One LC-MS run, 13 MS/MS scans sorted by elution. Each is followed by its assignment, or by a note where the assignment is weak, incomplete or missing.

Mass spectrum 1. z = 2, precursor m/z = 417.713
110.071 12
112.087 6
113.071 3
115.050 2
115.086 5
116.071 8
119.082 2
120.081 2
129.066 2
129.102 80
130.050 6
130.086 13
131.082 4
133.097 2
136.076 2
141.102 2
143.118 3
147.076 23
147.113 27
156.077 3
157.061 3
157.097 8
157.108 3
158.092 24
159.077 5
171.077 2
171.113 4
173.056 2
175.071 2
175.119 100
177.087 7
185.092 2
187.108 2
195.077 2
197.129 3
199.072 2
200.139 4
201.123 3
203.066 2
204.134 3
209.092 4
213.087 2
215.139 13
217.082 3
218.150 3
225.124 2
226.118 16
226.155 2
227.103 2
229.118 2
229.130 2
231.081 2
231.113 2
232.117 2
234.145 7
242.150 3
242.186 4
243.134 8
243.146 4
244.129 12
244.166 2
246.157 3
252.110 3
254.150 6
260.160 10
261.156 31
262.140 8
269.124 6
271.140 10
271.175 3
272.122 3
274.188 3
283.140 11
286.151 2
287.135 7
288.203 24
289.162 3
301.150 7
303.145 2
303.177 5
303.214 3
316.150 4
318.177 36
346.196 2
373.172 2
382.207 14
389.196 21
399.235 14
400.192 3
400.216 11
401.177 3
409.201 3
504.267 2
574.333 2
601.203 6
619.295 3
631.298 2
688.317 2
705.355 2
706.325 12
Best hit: KSDLEDK (likely, 80%); anything else (unlikely, 20%)
Precursor neutral mass: 833.411 Da
Annotation:
129.10	y(1)-18
130.09	y(1)-17
147.11	y(1)
244.13	y(2)-18
262.14	y(2)
373.17	y(3)-18
409.20	p-17^2
504.27	y(4)
619.30	y(5)
688.32	b(6)
706.33	y(6)

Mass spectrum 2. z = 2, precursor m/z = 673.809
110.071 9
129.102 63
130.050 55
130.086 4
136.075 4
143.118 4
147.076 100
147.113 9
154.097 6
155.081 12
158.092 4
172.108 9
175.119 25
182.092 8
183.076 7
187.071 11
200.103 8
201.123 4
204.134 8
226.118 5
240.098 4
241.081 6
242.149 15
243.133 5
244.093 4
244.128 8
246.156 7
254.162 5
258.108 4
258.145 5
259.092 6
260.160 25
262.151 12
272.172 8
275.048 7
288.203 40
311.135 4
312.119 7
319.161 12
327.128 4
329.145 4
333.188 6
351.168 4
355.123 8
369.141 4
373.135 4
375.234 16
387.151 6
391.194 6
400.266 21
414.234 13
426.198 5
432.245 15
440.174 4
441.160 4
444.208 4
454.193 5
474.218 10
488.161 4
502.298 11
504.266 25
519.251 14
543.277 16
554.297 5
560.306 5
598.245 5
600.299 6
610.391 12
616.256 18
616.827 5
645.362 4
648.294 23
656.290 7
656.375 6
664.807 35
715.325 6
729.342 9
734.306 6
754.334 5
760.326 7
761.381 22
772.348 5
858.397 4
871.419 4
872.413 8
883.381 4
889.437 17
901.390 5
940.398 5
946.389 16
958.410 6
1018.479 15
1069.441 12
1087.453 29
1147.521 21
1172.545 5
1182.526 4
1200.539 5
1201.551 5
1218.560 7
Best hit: QAEEQLEQESR (probable, 90%)
Mods: none
Cleavages seen: 10 of 10
Precursor neutral mass: 1345.603 Da
Peptide ends: one end was not made by the enzyme
Order taken from the database: none
Annotation:
158.09	y(1)-17
172.11	a(2)
175.12	y(1)
182.09	b(2)-18
183.08	b(2)-17
200.10	b(2)
262.15	y(2)
311.14	b(3)-18
312.12	b(3)-17
329.15	b(3)
369.14	internal EEQ-18
387.15	internal EEQ
391.19	y(3)
440.17	b(4)-18
441.16	b(4)-17
519.25	y(4)
648.29	y(5)
664.81	p-18^2
761.38	y(6)
871.42	y(7)-18
872.41	y(7)-17
889.44	y(7)
1018.48	y(8)
1147.52	y(9)
1200.54	y(10)-18
1201.55	y(10)-18 iso1
1218.56	y(10)

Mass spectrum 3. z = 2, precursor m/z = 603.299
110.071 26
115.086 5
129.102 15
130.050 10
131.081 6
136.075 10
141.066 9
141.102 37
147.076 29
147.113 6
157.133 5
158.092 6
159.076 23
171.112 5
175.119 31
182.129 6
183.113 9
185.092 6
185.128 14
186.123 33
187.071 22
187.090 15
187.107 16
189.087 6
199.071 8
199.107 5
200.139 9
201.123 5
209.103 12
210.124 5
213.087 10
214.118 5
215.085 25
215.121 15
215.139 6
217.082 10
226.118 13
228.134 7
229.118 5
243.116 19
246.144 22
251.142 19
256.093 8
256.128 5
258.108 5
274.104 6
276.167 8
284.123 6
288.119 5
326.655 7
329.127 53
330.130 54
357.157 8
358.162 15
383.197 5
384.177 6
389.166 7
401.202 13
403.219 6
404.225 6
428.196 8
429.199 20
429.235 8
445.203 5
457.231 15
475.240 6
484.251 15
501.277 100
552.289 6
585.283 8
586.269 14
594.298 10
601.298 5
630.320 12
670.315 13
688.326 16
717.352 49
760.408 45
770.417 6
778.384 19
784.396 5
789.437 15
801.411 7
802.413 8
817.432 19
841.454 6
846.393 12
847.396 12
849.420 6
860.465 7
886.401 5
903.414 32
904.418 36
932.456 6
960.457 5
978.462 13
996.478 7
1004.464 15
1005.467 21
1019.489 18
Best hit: QVEAPSQYQR (probable, 85%); anything else (unlikely, 15%)
Mods: none
Cleavages seen: 6 of 9
Precursor neutral mass: 1204.583 Da
Peptide ends: one end was not made by the enzyme
Order taken from the database: Q1-V2, P5-S6, Q7-Y8
Annotation:
136.08	Imm-Y
158.09	y(1)-17
175.12	y(1)
200.14	a(2)
210.12	b(2)-18
228.13	b(2)
594.30	y(4)
778.38	y(6)
849.42	y(7)
886.40	b(8)-17
903.41	b(8)
904.42	b(8) iso1
960.46	y(8)-18
978.46	y(8)

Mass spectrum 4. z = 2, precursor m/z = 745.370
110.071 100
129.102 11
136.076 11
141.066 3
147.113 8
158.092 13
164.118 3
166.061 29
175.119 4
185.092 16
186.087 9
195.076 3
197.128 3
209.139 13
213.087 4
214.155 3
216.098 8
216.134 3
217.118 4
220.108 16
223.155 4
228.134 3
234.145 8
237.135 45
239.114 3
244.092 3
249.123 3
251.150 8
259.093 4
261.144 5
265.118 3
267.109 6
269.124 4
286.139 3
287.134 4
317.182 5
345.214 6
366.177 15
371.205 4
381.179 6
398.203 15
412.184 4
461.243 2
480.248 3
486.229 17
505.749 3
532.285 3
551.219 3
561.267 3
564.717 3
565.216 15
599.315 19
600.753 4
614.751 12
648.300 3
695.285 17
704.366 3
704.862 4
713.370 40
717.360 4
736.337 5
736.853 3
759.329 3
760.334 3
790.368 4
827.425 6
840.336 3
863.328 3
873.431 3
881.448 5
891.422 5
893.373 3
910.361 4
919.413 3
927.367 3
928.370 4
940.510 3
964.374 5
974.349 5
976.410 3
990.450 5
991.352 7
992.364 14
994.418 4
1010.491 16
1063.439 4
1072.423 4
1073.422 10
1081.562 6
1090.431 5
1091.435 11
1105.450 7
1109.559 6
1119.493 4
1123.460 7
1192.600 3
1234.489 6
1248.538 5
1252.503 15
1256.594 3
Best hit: RVDDIPGQEVM(+15.99)SK (probable, 90%)
Mods: oxidation on M11
Cleavages seen: 8 of 12
Precursor neutral mass: 1488.725 Da
Peptide ends: one end was not made by the enzyme
Order taken from the database: R1-D3, P6-Q8
Annotation:
129.10	y(1)-18
147.11	y(1)
216.13	y(2)-18
217.12	y(2)-17
234.15	y(2)
317.18	y(3)-64
371.21	b(3)
381.18	y(3)
480.25	y(4)
486.23	b(4)
505.75	b(9)^2
599.32	b(5)
713.37	p-64^2
736.85	p-17^2
827.43	y(8)-64
881.45	b(8)
891.42	y(8)
940.51	y(9)-64
1010.49	b(9)
1081.56	a(10)
1109.56	b(10)
1192.60	b(11)-64
1256.59	b(11)

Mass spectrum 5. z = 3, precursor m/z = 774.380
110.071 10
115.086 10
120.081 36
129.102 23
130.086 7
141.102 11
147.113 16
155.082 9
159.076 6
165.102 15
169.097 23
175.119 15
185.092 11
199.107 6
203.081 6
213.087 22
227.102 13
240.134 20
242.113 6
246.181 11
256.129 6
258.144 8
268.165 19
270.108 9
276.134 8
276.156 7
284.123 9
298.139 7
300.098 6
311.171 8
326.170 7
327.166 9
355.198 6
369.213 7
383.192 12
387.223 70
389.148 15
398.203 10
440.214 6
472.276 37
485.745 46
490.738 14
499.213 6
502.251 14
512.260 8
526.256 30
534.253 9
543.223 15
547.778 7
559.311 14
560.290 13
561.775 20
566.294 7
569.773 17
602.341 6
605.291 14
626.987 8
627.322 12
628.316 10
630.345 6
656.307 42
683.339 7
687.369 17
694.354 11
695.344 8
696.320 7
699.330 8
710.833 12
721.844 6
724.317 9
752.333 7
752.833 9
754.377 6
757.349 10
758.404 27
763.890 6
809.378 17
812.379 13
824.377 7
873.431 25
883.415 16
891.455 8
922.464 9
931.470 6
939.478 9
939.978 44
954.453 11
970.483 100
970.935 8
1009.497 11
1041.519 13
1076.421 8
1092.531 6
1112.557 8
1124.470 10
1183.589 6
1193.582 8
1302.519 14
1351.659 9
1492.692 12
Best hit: ASPAAAEKDEPAAAAPDAGASPVEK (confident, 99%)
Mods: none
Cleavages seen: 17 of 24
Precursor neutral mass: 2320.118 Da
Peptide ends: one end was not made by the enzyme
Order taken from the database: A1-S2, A6-P11, P22-V23
Annotation:
129.10	y(1)-18
130.09	y(1)-17
147.11	y(1)
159.08	b(2)
240.13	internal PAA
256.13	b(3)
258.14	y(2)-18
276.16	y(2)
284.12	internal APD
298.14	internal EPA
311.17	internal PAAA
326.17	internal PVE
327.17	b(4)
355.20	internal ASPV
398.20	b(5)
440.21	internal PAAAE
472.28	y(4)
485.75	y(10)^2
499.21	internal PDAGAS
512.26	y(11)-18^2
534.25	b(11)^2
547.78	y(12)-18^2
559.31	y(5)
569.77	b(12)^2
605.29	b(13)^2
630.35	y(6)
687.37	y(7)
758.40	y(8)
809.38	b(18)-17^2
824.38	b(9)-17
873.43	y(9)
970.48	y(10)
1041.52	y(11)
1112.56	y(12)
1183.59	y(13)
1351.66	b(15)

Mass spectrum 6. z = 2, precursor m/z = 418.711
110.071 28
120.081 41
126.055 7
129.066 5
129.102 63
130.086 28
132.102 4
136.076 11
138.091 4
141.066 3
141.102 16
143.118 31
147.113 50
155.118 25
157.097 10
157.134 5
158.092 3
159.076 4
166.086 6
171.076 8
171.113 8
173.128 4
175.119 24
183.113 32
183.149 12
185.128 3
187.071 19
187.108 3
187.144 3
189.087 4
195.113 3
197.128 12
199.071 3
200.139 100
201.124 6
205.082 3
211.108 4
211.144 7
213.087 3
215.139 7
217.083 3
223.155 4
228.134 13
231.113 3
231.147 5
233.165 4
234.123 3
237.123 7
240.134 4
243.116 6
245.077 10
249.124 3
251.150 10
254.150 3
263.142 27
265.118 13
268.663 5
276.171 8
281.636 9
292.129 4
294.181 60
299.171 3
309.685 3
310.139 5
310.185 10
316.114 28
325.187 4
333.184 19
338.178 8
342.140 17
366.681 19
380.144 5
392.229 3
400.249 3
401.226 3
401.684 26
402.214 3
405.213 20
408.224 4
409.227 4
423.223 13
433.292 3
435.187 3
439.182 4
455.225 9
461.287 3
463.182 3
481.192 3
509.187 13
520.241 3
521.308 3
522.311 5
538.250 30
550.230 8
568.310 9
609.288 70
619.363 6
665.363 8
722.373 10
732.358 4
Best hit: NLADEFK (confident, 99%)
Mods: none
Cleavages seen: 6 of 6
Precursor neutral mass: 835.407 Da
Peptide ends: one end was not made by the enzyme
Order taken from the database: none
Annotation:
120.08	Imm-F
129.10	y(1)-18
130.09	y(1)-17
147.11	y(1)
200.14	a(2)
211.11	b(2)-17
228.13	b(2)
276.17	y(2)-18
294.18	y(2)
299.17	b(3)
316.11	internal ADE
405.21	y(3)-18
423.22	y(3)
463.18	internal ADEF
520.24	y(4)-18
538.25	y(4)
609.29	y(5)
722.37	y(6)

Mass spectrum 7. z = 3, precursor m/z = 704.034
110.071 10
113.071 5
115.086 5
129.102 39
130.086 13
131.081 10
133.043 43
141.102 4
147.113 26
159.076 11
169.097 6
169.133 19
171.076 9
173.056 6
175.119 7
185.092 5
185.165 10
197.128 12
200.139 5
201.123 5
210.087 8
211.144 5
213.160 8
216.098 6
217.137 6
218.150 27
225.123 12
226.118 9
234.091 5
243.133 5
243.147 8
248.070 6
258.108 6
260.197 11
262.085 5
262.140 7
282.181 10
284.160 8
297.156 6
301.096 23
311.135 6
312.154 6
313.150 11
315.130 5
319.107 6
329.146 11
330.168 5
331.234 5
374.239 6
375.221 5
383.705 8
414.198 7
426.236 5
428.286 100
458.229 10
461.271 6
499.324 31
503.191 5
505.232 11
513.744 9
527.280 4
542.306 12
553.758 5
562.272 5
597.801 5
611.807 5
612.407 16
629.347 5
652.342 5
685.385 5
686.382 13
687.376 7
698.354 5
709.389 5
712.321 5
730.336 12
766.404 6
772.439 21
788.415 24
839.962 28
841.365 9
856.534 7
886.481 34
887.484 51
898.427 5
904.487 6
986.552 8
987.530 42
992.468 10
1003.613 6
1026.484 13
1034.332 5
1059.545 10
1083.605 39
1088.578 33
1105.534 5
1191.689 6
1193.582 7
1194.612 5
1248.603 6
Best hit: DGGDKKEPAQPVVGEQVLDK with an M+1 precursor (confident, 99%)
Mods: none
Cleavages seen: 11 of 19
Precursor neutral mass: 2109.080 Da (M+1 peak)
Order taken from the database: D1-G2, G3-E7, G14-V17
Annotation:
129.10	y(1)-18
130.09	y(1)-17
147.11	y(1)
173.06	b(2)
262.14	y(2)
297.16	internal PAQ
315.13	internal GEQ
375.22	y(3)
414.20	b(8)^2
426.24	internal KEPA
505.23	b(10)-17^2
513.74	b(10)^2
542.31	y(10)^2
553.76	b(11)-17^2
562.27	b(11)^2
611.81	b(12)^2
652.34	b(13)-18^2
712.32	b(7)-18
730.34	b(7)
788.42	y(7)
887.48	y(8)
898.43	b(9)
986.55	y(9)
1026.48	b(10)
1083.61	y(10)
1105.53	b(11)-18

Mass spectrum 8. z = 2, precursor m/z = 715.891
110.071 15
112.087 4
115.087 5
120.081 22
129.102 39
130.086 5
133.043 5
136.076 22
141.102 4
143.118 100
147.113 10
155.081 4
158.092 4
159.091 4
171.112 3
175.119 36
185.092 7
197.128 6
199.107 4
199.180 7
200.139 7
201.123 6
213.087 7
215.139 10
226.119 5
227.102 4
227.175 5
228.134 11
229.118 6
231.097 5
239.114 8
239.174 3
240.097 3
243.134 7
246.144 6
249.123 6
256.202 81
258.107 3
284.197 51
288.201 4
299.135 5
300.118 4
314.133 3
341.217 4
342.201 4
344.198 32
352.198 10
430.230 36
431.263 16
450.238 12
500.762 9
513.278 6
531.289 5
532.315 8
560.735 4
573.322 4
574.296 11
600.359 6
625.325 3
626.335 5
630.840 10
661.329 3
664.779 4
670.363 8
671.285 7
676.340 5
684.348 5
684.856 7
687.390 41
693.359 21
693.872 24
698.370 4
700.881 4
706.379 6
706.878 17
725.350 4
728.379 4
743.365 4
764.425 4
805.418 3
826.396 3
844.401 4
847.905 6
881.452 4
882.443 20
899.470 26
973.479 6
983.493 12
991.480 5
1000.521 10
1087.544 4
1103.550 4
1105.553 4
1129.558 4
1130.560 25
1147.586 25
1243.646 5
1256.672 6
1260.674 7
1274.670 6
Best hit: (+57.02)-ILFTPDSPATRR (probable, 85%); anything else (unlikely, 15%)
Mods: carbamidomethylation on the N-terminus
Cleavages seen: 7 of 11
Precursor neutral mass: 1429.767 Da
Order taken from the database: P5-D6, P8-R11
Annotation:
112.09	Imm-R-17
120.08	Imm-F
143.12	a(1)
158.09	y(1)-17
171.11	b(1)
175.12	y(1)
185.09	internal SP
199.11	internal TP
213.09	internal PD
249.12	internal FT
256.20	a(2)
284.20	b(2)
300.12	internal PDS
314.13	internal TPD
344.20	y(6)^2
431.26	b(3)
450.24	y(8)^2
500.76	y(9)^2
532.32	b(4)
574.30	y(10)^2
600.36	y(5)
630.84	y(11)^2
670.36	y(6)-17
687.39	y(6)
706.88	p-18^2
881.45	y(8)-18
882.44	y(8)-17
899.47	y(8)
983.49	y(9)-17
1000.52	y(9)
1130.56	y(10)-17
1147.59	y(10)
1243.65	y(11)-17
1256.67	b(11)
1260.67	y(11)

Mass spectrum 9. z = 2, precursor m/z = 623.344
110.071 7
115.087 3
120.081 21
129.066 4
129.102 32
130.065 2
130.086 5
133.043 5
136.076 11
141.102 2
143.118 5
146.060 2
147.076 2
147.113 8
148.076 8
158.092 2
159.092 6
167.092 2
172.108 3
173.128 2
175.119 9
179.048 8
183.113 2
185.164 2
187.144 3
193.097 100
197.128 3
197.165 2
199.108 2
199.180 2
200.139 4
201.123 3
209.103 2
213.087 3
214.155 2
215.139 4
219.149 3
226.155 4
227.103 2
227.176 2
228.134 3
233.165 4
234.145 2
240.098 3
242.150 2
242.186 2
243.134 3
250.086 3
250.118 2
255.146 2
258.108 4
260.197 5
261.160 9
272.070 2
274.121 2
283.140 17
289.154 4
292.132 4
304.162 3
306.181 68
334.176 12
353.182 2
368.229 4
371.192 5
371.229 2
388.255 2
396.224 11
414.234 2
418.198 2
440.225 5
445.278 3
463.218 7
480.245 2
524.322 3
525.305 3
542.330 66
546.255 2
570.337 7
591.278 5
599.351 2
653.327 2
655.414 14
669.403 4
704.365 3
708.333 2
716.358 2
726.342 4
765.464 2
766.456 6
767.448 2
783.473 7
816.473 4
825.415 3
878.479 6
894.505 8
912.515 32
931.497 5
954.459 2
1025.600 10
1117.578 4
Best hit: (+57.02)-YLEQLPGQLK (probable, 90%)
Mods: carbamidomethylation on the N-terminus
Cleavages seen: 9 of 9
Precursor neutral mass: 1244.673 Da
Order taken from the database: none
Annotation:
129.10	y(1)-18
130.09	y(1)-17
136.08	Imm-Y
147.11	y(1)
193.10	a(1)
214.16	internal QL-28
215.14	internal LE-28
240.10	internal EQ-18
242.15	internal QL
242.19	y(2)-18
243.13	internal LE
258.11	internal EQ
260.20	y(2)
283.14	internal PGQ
306.18	a(2)
334.18	b(2)
353.18	internal LEQ-18
371.19	internal LEQ
371.23	y(3)-17
388.26	y(3)
396.22	internal QLPG
445.28	y(4)
463.22	b(3)
525.31	y(5)-17
542.33	y(5)
591.28	b(4)
655.41	y(6)
704.37	b(5)
783.47	y(7)
894.51	y(8)-18
912.52	y(8)
1025.60	y(9)

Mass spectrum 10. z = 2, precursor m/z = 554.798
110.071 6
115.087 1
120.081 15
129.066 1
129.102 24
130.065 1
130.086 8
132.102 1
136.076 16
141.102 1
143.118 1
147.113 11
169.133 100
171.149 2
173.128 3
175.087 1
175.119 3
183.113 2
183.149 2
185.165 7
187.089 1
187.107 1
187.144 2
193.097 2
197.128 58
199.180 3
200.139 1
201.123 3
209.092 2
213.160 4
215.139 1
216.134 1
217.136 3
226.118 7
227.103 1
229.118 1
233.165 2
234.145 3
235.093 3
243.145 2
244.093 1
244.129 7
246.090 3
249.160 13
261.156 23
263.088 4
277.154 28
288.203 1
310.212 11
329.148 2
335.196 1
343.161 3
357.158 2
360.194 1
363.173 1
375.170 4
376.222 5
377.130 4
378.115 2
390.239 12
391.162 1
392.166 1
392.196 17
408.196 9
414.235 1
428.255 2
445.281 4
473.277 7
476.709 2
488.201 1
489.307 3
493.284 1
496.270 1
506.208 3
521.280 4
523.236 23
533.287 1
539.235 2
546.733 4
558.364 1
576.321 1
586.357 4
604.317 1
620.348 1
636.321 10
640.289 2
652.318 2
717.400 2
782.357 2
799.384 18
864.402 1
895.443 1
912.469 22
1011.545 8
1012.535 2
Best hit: PVIYIMMNK (confident, 99%)
Mods: none
Cleavages seen: 8 of 8
Precursor neutral mass: 1107.581 Da
Peptide ends: one end was not made by the enzyme
Order taken from the database: none
Annotation:
129.10	y(1)-18
130.09	y(1)-17
136.08	Imm-Y
147.11	y(1)
169.13	a(2)
185.17	internal VI-28
197.13	b(2)
213.16	internal VI
235.09	internal MM-28
243.15	y(2)-18
244.13	y(2)-17
246.09	internal MN
249.16	internal IY-28
261.16	y(2)
263.09	internal MM
277.15	internal IY
310.21	b(3)
375.17	y(3)-17
376.22	internal VIY
377.13	internal MMN
390.24	internal IYI
392.20	y(3)
408.20	internal YIM
445.28	a(4)
473.28	b(4)
489.31	internal VIYI
506.21	y(4)-17
521.28	internal IYIM
523.24	y(4)
539.24	internal YIMM
558.36	a(5)
586.36	b(5)
636.32	y(5)
717.40	b(6)
782.36	y(6)-17
799.38	y(6)
895.44	y(7)-17
912.47	y(7)
1011.55	y(8)

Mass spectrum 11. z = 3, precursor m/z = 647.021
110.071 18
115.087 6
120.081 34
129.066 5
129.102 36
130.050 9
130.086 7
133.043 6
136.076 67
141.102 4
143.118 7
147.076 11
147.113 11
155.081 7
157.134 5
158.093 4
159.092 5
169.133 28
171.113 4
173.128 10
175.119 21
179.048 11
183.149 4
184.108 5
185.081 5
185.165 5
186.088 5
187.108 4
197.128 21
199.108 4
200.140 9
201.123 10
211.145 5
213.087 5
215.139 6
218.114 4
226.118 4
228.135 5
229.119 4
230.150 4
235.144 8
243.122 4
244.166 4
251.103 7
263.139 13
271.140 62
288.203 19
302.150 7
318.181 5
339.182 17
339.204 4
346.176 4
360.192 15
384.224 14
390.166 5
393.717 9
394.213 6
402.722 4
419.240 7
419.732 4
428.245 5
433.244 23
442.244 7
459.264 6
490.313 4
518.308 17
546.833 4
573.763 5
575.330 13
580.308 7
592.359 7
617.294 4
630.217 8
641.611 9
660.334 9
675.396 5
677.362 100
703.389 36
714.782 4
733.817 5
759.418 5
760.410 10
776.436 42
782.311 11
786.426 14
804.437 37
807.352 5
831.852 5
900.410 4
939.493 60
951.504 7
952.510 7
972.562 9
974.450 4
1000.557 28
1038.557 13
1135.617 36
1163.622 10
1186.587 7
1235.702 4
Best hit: RYVVGQTPVYVPYEIR (confident, 99%)
Mods: none
Cleavages seen: 12 of 15
Precursor neutral mass: 1938.041 Da
Peptide ends: one end was not made by the enzyme
Order taken from the database: R1-V3, Y13-E14
Annotation:
136.08	Imm-Y
158.09	y(1)-17
169.13	internal PV-28
171.11	internal TP-28
175.12	y(1)
186.09	internal GQ
197.13	internal PV
199.11	internal TP
235.14	internal YV-28
263.14	internal YV
288.20	y(2)
339.18	y(5)^2
360.19	internal PVY
384.22	internal VVGQ
390.17	internal PYE
393.72	b(7)-18^2
394.21	b(7)-17^2
402.72	b(7)^2
419.24	b(3)
442.24	b(8)-18^2
459.26	internal PVYV
490.31	a(4)
518.31	b(4)
575.33	b(5)
580.31	y(4)
660.33	y(5)-17
675.40	a(6)
677.36	y(5)
703.39	b(6)
776.44	y(6)
786.43	b(7)-18
804.44	b(7)
939.49	y(7)
972.56	a(9)
1000.56	b(9)
1038.56	y(8)
1135.62	y(9)
1163.62	b(10)

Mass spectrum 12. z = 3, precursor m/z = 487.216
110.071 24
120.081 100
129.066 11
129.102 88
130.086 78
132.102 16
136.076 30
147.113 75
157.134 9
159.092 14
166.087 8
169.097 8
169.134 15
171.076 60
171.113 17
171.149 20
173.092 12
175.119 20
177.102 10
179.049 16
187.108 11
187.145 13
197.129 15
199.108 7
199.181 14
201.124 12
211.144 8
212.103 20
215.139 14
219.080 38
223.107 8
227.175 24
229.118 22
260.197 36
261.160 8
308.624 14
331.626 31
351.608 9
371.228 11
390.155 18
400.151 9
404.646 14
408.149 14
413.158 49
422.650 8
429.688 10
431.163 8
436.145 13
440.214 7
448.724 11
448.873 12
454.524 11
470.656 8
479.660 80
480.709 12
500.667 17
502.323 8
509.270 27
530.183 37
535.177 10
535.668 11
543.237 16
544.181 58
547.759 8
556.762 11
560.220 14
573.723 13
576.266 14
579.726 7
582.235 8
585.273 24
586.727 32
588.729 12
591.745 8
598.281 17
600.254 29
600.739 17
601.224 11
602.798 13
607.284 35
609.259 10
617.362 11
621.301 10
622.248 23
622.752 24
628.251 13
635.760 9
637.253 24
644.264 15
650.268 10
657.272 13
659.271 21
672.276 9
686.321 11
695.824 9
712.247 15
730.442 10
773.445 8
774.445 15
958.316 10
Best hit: DMTSEQLDEILK with a potassium ion in place of a proton (+37.956 Da) (unlocalised) (probable, 90%)
Precursor neutral mass: 1458.626 Da
Annotation:
129.10	y(1)-18
130.09	y(1)-17
147.11	y(1)
187.15	y(3)^2
219.08	a(2)
260.20	y(2)
448.87	y(11)^3
502.32	y(4)
547.76	y(9)-18^2
556.76	y(9)^2
598.28	y(10)-18^2
607.28	y(10)^2
617.36	y(5)
730.44	y(6)
958.32	b(8)

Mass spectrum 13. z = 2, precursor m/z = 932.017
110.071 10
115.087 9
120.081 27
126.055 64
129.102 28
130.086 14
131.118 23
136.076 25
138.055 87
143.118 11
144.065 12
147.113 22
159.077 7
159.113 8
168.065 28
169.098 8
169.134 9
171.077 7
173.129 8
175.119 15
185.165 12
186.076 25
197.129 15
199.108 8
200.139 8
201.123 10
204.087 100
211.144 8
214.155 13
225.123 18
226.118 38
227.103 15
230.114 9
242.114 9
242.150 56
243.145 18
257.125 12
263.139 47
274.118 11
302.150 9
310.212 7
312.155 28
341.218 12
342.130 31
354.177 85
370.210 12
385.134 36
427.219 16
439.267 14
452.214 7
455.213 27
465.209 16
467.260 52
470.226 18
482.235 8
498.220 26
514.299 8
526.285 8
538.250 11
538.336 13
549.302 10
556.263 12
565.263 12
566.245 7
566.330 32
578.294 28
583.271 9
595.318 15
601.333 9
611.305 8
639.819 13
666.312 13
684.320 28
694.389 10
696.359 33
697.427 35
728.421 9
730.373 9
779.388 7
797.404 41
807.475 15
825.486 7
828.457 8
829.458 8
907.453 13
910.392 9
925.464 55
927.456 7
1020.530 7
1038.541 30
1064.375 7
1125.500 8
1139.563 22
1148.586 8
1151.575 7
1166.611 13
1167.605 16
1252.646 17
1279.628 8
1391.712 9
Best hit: LQPEDITQIQPQQLVL (confident, 99%)
Mods: none
Cleavages seen: 8 of 15
Precursor neutral mass: 1862.019 Da
Peptide ends: one end was not made by the enzyme
Order taken from the database: L1-Q2, P3-D5, P11-Q12, Q13-L16
Annotation:
214.16	a(2)
225.12	b(2)-17
242.15	b(2)
565.26	b(5)-18
566.25	b(5)-17
583.27	b(5)
696.36	b(6)
697.43	y(6)
779.39	b(7)-18
797.40	b(7)
825.49	y(7)
907.45	b(8)-18
925.46	b(8)
1020.53	b(9)-18
1038.54	b(9)
1148.59	b(10)-18
1166.61	b(10)
1167.61	b(10) iso1
1391.71	b(12)

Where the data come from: Species of origin: Bos taurus. Experimental condition: material: rod outer segment membranes. The protease here was trypsin. The mass spectrometer used was Orbitrap Exploris 480, with HCD as the fragmentation method.